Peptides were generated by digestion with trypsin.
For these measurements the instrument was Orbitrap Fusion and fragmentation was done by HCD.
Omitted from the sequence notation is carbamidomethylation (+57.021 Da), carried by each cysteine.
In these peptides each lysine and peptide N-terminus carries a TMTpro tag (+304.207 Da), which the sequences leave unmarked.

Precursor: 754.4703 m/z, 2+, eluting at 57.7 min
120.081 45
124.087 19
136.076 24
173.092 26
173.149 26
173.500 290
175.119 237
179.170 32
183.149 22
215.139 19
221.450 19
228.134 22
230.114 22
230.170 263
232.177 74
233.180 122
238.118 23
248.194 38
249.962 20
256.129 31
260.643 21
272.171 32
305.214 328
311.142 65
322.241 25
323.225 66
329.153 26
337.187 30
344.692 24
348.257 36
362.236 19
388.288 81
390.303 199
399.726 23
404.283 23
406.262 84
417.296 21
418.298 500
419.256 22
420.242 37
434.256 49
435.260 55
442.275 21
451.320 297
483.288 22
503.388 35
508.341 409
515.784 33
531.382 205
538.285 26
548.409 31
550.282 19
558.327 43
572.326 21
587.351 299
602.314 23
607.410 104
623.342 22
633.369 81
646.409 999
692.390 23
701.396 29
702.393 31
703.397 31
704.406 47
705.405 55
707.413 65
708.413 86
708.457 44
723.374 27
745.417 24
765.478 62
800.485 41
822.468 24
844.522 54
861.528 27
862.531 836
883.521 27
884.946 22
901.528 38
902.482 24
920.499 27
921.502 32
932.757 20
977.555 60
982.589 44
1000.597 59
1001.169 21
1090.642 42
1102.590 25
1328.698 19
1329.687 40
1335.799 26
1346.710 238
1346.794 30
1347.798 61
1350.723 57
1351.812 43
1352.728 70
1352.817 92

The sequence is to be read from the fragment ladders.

The precursor ion at m/z 754.4703 carries charge 2+, so its neutral mass is 1506.926 Da.

y series, read from the C-terminus, starting from water plus a proton (19.018):
y1 451.320: +432.302 = K(+304.21)
y2 508.341: +57.021 = G
y3 607.410: +99.069 = V
y4 708.457: +101.047 = T
y5 765.478: +57.021 = G
y6 862.531: +97.053 = P
y7 977.555: +115.024 = D
y8 1090.642: +113.087 = L/I
Going from the last y ion to the whole peptide (MH+): 417.29 = L/I with the terminal +304.21

From a start of one proton (1.007), the b ions read from the N-terminal end:
b1 418.298: +417.291 = L/I with the terminal +304.21
b2 531.382: +113.084 = L/I
b3 646.409: +115.027 = D
b5 800.485: +154.076 = maybe G + P; order not shown
b6 901.528: +101.043 = T
b7 1000.597: +99.069 = V
From the last b ion up to MH+ less water: 489.33 = maybe G + K(+304.21); order not shown

Peptide matched to the spectrum: LLDPGTVGK, computed mass 1506.927 Da. Telling L from I takes more than these masses.

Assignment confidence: secure, 99%
Labelled peaks:
y1: 451.32
y2: 508.34
y3: 607.41
y4: 708.46
y5: 765.48
y6: 862.53
y7: 977.56
y8: 1090.64
b1: 418.30
b2: 531.38
b3: 646.41
b5: 800.49
b6: 901.53
b7: 1000.60
y6-H2O: 844.52
b6-H2O: 883.52
b7-H2O: 982.59
a1: 390.30
a2: 503.39
PGT-H2O internal: 238.12
PGT internal: 256.13
tag ion: 305.21